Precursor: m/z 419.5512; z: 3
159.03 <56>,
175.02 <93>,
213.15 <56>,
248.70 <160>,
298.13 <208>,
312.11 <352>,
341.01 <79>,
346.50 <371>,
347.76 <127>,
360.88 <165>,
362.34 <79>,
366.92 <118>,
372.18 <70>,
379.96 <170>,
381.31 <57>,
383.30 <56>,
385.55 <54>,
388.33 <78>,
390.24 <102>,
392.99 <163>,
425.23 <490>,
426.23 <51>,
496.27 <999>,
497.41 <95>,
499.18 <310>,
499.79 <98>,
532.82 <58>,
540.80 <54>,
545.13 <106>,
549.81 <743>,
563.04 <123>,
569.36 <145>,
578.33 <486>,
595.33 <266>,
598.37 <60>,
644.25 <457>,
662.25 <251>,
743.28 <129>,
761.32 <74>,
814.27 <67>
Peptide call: TGTC(pam)EVVALHR (0.75)
Precursor neutral mass: 1255.632 Da
Annotation: 175.02 = y1; 312.11 = y2; 425.23 = y3; 213.15 = y3(2+); 496.27 = y4; 248.70 = y4(2+); 595.33 = y5; 298.13 = y5(2+); 347.76 = y6(2+); 499.18 = y8(2+); 549.81 = y9(2+); 366.92 = y9(3+); 578.33 = y10(2+); 159.03 = b2; 563.04 = b5; 662.25 = b6; 761.32 = b7; 381.31 = b7(2+); 540.80 = y9-H2O(2+); 569.36 = y10-H2O(2+); 545.13 = b5-H2O; 644.25 = b6-H2O; 743.28 = b7-H2O; 372.18 = b7-H2O(2+); 814.27 = b8-H2O; 532.82 = b10-H2O(2+); 426.23 = y3+i; 497.41 = y4+i

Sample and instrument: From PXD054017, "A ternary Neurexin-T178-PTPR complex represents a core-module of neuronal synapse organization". The study covers Mus musculus and Rattus norvegicus. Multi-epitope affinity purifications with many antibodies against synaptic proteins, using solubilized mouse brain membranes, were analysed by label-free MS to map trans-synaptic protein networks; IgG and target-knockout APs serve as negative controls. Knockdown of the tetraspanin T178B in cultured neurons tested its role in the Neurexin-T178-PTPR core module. Protease for the digest: trypsin. Precursor fragmentation: CID. Fragment tolerance: 0.5 m/z.